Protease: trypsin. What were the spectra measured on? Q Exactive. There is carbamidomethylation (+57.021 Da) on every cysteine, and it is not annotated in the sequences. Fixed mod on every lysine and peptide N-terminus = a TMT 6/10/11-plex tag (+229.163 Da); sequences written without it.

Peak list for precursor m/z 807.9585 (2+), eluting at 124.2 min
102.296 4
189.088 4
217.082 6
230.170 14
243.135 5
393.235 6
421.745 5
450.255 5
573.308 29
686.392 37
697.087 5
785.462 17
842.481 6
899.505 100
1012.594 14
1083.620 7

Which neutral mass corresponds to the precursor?
Evaluating 2 × (m/z − 1.00728) gives 1613.902 Da.

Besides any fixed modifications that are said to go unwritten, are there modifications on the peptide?
The answer is no.

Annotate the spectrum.
573.308 [b3] | 686.392 [b4] | 785.462 [b5] | 842.481 [b6] | 899.505 [b7] | 1012.594 [b8] | 1083.620 [b9] | 243.135 [y2-H2O] | 189.088 [int(SE-CO)] | 217.082 [int(SE)] | 230.170 [cleaved tag]

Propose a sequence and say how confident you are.
IDDLVGGLAALSEL
Estimated probability: 0.99

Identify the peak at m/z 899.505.
The ion b7 gives the peak at m/z 899.505; it corresponds to the first 7 residues (IDDLVGG), charge 1+.

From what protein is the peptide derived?
Hemoglobin subunit alpha (hbaa1, Q90487), residues 75 to 88 (other genes whose proteins hold it: 1).

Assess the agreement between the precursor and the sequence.
Calculation gives m/z 807.9612, hence an error of -3.4 ppm.